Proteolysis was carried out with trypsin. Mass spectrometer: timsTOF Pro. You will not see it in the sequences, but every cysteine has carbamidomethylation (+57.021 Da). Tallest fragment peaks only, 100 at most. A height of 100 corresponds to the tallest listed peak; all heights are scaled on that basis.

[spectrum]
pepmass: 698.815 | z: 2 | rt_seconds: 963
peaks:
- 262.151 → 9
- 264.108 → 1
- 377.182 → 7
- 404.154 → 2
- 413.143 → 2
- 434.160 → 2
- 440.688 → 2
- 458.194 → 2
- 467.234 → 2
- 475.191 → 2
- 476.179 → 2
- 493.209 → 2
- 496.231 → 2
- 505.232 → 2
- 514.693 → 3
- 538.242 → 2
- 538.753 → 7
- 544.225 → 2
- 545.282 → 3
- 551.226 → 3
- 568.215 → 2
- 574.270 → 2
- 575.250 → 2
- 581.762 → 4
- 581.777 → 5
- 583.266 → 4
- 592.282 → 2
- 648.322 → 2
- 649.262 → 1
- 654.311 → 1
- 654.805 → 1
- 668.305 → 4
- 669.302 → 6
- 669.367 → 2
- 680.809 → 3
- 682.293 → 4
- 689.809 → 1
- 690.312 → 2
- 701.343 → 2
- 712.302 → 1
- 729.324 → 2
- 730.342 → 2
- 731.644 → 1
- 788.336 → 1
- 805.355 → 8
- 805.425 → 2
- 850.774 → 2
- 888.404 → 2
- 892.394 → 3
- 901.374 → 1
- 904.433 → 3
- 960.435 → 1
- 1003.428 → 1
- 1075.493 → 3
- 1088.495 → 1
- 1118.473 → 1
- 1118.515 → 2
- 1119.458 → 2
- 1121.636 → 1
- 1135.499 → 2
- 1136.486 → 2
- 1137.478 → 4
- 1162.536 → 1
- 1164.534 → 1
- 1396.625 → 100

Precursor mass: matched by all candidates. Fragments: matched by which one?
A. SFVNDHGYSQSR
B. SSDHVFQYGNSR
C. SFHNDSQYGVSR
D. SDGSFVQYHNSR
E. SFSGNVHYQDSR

The answer is SFSGNVHYQDSR, option E. Matched b and y ions per candidate: 4 for A, 2 for B, 4 for C, 2 for D and 15 for E.

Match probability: 99%
Assigned peaks: 262.151 [y2], 377.182 [y3], 505.232 [y4], 668.305 [y5], 805.355 [y6], 904.433 [y7], 1075.493 [y9], 538.242 [y9++], 1162.536 [y10], 581.762 [y10++], 493.209 [b5], 592.282 [b6], 729.324 [b7], 892.394 [b8], 1135.499 [b10], 788.336 [y6-NH3], 475.191 [b5-H2O], 476.179 [b5-NH3], 574.270 [b6-H2O], 575.250 [b6-NH3], 712.302 [b7-NH3], 1003.428 [b9-NH3], 1118.473 [b10-NH3], 689.809 [precursor-H2O++], 690.312 [precursor-NH3++], 1396.625 [precursor]